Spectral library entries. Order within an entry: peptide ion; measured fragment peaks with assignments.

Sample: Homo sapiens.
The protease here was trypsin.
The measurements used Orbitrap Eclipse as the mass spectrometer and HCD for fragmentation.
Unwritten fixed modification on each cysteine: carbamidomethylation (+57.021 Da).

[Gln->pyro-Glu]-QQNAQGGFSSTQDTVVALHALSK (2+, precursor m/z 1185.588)
1817.929,8% <y18>;
1761.914,6%;
1556.830,9% <y15>;
1470.794,8%;
1469.777,8%;
1383.785,5%;
1382.763,9% <y13>;
1368.016,3%;
1282.713,4%;
1264.698,4% <y12-NH3>;
1177.070,5% <precursor-NH3^2>;
1153.655,7% <y11>;
1038.633,11% <y10>;
1000.229,3%;
964.992,5% <y19-NH3^2>;
954.285,4%;
909.474,4% <y18^2>;
838.515,16% <y8>;
814.347,5% <b8>;
788.208,10%;
788.042,13%;
787.877,8%;
787.726,4%;
739.446,26% <y7>;
692.405,5%;
668.408,11% <y6>;
667.279,11% <b7>;
650.253,6% <b7-NH3>;
649.270,3% <b7-H2O>;
610.257,18% <b6>;
593.229,4% <b6-NH3>;
555.325,35% <y5>;
553.237,7% <b5>;
537.314,5% <y5-H2O>;
536.212,7% <b5-NH3>;
515.210,4%;
506.307,4%;
446.198,3%;
425.178,60% <b4>;
418.266,18% <y4>;
409.223,3%;
408.149,7% <b4-NH3>;
399.188,3%;
397.182,8% <a4>;
393.225,9% <internal-ALHA>;
380.160,3%;
366.140,15%;
363.131,6%;
354.141,100% <b3>;
347.229,8% <y3>;
345.146,6%;
337.115,17% <b3-NH3>;
336.133,3% <b3-H2O>;
327.131,5%;
326.147,6% <a3>;
322.187,26% <internal-ALH>;
314.146,8% <internal-QNA>;
309.118,6%;
304.177,15%;
298.145,3%;
297.119,5%;
292.098,4%;
291.107,4%;
279.109,4%;
274.091,5%;
252.098,4%;
251.150,6% <internal-LH>;
243.108,6% <internal-QN>;
240.097,37% <b2>;
234.145,16% <y2>;
234.121,4%;
230.114,4% <internal-TQ>;
226.081,6%;
223.070,4% <b2-NH3>;
222.087,10% <b2-H2O>;
216.133,4% <y2-H2O>;
212.103,9% <a2>;
209.103,18% <internal-HA>;
204.086,12%;
201.123,4% <internal-TV>;
186.088,5% <internal-NA>;
181.596,21%;
181.108,4% <internal-HA-CO>;
177.101,4%;
168.064,5%;
158.092,7% <internal-NA-CO>;
147.112,8% <y1>;
138.055,22%;
131.851,8%;
131.838,13%;
131.795,10%;
131.782,17%;
131.739,7%;
131.726,11%;
130.086,4% <y1-NH3>;
129.102,5% <y1-H2O>;
129.066,8%;
126.054,5%;
120.080,18% <F immonium>;
110.071,18% <H immonium>
Probability correct: 99%